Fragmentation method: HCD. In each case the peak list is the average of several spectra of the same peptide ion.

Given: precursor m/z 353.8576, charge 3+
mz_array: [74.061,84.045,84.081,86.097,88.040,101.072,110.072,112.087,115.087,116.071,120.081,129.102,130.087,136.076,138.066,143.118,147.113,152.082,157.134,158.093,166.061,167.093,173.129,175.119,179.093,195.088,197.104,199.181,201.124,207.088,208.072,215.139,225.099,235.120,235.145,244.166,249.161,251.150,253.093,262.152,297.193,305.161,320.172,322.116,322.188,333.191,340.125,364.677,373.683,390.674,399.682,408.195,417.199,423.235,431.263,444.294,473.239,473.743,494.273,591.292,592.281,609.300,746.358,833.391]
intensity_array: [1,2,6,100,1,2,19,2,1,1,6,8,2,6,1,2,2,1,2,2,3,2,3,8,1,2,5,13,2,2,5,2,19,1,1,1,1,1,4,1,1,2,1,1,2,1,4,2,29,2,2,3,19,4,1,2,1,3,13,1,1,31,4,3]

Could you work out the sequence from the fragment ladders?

With a charge of 3+, the precursor at m/z 353.8576 amounts to 1058.551 Da as a neutral molecule.

y series, C-terminal end first, starting from the mass of water plus a proton (19.018):
y1 175.119: +156.101 = R
y2 322.188: +147.069 = F
y3 423.235: +101.047 = T
y4 494.273: +71.038 = A
y5 609.300: +115.027 = D
y6 746.358: +137.058 = H
y7 833.391: +87.033 = S
MH+ - last y ion: 226.17 = possibly L/I + L/I

So far the sequence reads {226.17}SHDATFR, with masses in place of the unread parts.

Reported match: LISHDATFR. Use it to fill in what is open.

Gap 226.17 -> LI (226.168)
Calculated mass 1058.551 Da; observed 1058.551 Da.

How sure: high, 99%
Fragment matches: 175.119: y1 | 322.188: y2 | 423.235: y3 | 494.273: y4 | 609.300: y5 | 746.358: y6 | 373.683: y6²⁺ | 833.391: y7 | 417.199: y7²⁺ | 473.743: y8²⁺ | 158.093: y1-NH3 | 591.292: y5-H2O | 364.677: y6-H2O²⁺ | 408.195: y7-H2O²⁺ | 199.181: a2 | 173.129: internal-IS-CO | 197.104: internal-SH-CO | 201.124: internal-IS | 207.088: internal-SH-H2O | 225.099: internal-SH | 253.093: internal-HD | 322.116: internal-SHD-H2O | 340.125: internal-SHD | 74.061: imm(T) | 86.097: imm(L/I) | 88.040: imm(D) | 110.072: imm(H) | 112.087: imm(R-NH3) | 120.081: imm(F)